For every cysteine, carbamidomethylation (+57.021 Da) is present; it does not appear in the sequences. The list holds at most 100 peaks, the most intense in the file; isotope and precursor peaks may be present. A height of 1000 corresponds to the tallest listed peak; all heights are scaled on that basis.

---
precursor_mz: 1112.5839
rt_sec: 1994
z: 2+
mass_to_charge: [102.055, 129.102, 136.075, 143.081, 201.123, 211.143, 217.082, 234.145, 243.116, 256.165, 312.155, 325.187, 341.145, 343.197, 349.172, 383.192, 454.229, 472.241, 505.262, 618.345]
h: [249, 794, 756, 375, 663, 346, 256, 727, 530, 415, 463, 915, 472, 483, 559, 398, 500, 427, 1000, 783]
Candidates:
1) AALSEISLGSAYQAMILGVDSK (probable)
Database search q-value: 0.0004
Protein: Apolipoprotein B (APOB, A0A3Q2HRX3)
Residues the ladder does not order: I6-I16, G18-V19, S21-K22
Annotated peaks:
234.15 y2
349.17 y3
505.26 y5
618.35 y6
143.08 b2
256.17 b3
343.20 b4
472.24 b5
129.10 y1-H2O
325.19 b4-H2O
454.23 b5-H2O
201.12 int LS
217.08 int SE
102.06 immonium E
136.08 immonium Y

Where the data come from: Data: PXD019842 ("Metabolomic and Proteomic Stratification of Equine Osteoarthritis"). Material from Equus caballus was analysed. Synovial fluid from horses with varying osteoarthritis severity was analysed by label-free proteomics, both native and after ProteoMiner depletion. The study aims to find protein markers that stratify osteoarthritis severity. Conditions of this sample: material: synovial fluid; extract: ProteoMiner depleted. The digesting enzyme was trypsin. The measurements were made on Q Exactive.